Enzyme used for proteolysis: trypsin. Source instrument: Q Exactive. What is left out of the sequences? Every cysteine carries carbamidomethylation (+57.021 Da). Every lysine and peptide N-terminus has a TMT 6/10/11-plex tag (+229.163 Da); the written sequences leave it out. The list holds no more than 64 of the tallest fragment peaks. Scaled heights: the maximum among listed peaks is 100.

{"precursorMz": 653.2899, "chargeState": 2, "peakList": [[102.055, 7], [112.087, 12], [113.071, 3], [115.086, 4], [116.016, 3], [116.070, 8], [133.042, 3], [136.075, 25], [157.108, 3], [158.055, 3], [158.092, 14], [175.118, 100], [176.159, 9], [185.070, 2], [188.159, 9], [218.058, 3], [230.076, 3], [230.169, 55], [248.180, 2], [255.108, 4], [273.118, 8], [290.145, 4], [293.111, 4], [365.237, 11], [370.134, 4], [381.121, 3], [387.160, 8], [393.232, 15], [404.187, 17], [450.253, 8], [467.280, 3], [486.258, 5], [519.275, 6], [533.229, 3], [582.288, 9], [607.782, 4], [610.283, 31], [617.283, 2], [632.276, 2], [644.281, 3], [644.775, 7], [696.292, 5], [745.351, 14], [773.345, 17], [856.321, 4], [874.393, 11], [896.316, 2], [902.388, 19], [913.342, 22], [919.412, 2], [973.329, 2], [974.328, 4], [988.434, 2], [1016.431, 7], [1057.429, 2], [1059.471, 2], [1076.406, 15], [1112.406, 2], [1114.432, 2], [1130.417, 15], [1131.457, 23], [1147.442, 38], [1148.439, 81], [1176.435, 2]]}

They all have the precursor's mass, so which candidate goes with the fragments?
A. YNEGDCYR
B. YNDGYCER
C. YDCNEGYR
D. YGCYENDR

Select D (YGCYENDR). The counts of b and y ions that match are 4 for A, 4 for B, 4 for C and 14 for D.

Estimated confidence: 99%
Identified fragments:
immonium E: 102.055
immonium R-NH3: 112.087
immonium C(cam): 133.042
immonium Y: 136.075
y1-H2O: 157.108
y1-NH3: 158.092
y1: 175.118
internal-GC: 218.058
internal-ND: 230.076
cleaved tag: 230.169
y2-NH3: 273.118
y2: 290.145
internal-YE: 293.111
a1: 365.237
internal-GCY: 381.121
y3-NH3: 387.160
b1: 393.232
y3: 404.187
b2: 450.253
y4: 533.229
a3: 582.288
b3: 610.283
precursor-H2O^2: 644.281
precursor-NH3^2: 644.775
y5: 696.292
a4: 745.351
b4: 773.345
y6: 856.321
a5: 874.393
y7-NH3: 896.316
b5: 902.388
y7: 913.342
a6: 988.434
b6: 1016.431
b7-NH3: 1114.432
b7: 1131.457